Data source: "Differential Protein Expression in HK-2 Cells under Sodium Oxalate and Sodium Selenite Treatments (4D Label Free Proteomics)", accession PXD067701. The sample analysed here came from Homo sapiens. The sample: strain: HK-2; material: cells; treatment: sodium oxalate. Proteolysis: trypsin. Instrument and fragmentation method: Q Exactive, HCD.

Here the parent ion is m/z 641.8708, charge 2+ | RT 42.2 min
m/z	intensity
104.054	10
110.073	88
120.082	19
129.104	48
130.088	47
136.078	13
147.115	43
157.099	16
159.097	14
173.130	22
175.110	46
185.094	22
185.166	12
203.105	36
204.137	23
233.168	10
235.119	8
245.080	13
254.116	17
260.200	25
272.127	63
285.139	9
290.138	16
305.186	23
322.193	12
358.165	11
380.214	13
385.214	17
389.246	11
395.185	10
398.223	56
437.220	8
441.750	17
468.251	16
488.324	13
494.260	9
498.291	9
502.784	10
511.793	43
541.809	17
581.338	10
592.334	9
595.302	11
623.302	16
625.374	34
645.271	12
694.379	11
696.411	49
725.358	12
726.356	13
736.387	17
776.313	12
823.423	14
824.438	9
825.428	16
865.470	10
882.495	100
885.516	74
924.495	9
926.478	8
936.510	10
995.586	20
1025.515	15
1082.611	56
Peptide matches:
1. LFHPEQLITGK (50%)
2. IFHPEQLITGK (50%)
Neutral mass: 1281.727 Da
Ions assigned under the best match:
110.073 → immonium H
885.516 → y8
398.223 → b3
129.104 → y1-H2O
130.088 → y1-NH3
147.115 → y1
511.793 → y9++
204.137 → y2
305.186 → y3
120.082 → immonium F
468.251 → internal PEQL
380.214 → b3-H2O
865.470 → b7
581.338 → internal PEQLI
233.168 → a2
502.784 → y9-H2O++